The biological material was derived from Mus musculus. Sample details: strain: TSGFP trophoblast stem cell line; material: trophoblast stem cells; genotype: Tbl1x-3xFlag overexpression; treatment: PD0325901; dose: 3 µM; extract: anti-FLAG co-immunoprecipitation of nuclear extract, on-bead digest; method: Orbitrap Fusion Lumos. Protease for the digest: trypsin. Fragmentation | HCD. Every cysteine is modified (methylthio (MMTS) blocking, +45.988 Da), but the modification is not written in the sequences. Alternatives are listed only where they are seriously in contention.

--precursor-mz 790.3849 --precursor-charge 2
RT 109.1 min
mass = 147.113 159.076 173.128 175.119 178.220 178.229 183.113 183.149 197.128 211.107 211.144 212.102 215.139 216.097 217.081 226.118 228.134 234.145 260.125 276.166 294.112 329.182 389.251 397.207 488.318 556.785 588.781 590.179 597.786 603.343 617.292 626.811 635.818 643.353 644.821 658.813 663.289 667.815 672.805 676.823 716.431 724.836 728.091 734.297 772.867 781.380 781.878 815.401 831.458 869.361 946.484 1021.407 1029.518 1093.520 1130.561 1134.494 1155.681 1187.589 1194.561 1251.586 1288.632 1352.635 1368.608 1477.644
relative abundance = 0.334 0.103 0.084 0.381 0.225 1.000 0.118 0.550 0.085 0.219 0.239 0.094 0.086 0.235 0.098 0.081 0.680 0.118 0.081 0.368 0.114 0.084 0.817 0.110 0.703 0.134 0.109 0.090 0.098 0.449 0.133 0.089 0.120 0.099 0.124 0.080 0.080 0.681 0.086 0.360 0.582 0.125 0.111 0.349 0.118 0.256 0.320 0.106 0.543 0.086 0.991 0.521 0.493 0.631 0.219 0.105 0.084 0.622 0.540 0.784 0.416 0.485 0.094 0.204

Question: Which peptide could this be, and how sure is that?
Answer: LNTGTM[+15.9949]DDLDVLTR - 0.99

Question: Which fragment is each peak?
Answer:
- internal TG, 159.076
- y1, 175.119
- internal LT-H2O, 197.128
- b2-NH3, 211.107
- internal LT, 215.139
- internal NT, 216.097
- b2, 228.134
- internal TGT, 260.125
- y2, 276.166
- b3, 329.182
- y3, 389.251
- y4, 488.318
- y10-H2O++, 588.781
- y10++, 597.786
- y5, 603.343
- y11-H2O++, 617.292
- y12-CH4SO++, 644.821
- y12-H2O++, 667.815
- y12++, 676.823
- y6, 716.431
- y13-H2O++, 724.836
- parent-H2O++, 781.380
- parent-NH3++, 781.878
- y7, 831.458
- y8, 946.484
- y9-CH4SO, 1029.518
- y9, 1093.520
- y10-CH4SO, 1130.561
- y11-CH4SO, 1187.589
- y10, 1194.561
- y11, 1251.586
- y12-CH4SO, 1288.632
- y12, 1352.635